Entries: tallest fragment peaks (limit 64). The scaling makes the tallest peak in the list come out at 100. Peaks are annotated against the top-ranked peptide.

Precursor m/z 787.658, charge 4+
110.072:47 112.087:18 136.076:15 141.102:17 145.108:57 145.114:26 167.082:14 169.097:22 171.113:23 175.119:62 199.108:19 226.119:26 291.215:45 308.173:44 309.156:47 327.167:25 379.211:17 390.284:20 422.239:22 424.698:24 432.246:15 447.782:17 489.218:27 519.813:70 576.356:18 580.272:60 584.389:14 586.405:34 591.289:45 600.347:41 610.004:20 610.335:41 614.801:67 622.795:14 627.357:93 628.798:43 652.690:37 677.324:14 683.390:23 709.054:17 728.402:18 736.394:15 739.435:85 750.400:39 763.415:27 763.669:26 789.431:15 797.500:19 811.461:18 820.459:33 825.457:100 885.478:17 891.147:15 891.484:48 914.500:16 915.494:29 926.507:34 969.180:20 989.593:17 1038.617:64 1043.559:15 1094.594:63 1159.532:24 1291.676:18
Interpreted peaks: y1 at 175.119; y5 at 627.357; y6 at 728.402; y7 at 825.457; y8 at 926.507; y10 at 1094.594; b1 at 308.173; b2 at 379.211; b4 at 591.289; b5^2 at 432.246; b12^2 at 811.461; y5-NH3 at 610.335; y12-H3PO4 at 1291.676; y19-H3PO4^2 at 1043.559; b14-H3PO4^2 at 914.500; imm. H at 110.072; imm. R-NH3 at 112.087; imm. Y at 136.076; intact tag at 145.108
Hits:
#1 (itraq4)-YAPDK(itraq4)TSTVLTRHS(ph)QPATPTPLQNR (0.85)
Share of listed intensity explained: 36%
Backbone bonds with an ion: 11 of 24
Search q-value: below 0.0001
Organism: Mus musculus

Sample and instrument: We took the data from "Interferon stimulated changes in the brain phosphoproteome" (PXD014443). The sample was prepared from Mus musculus. The protease here was trypsin. Instrument for these spectra: Q Exactive.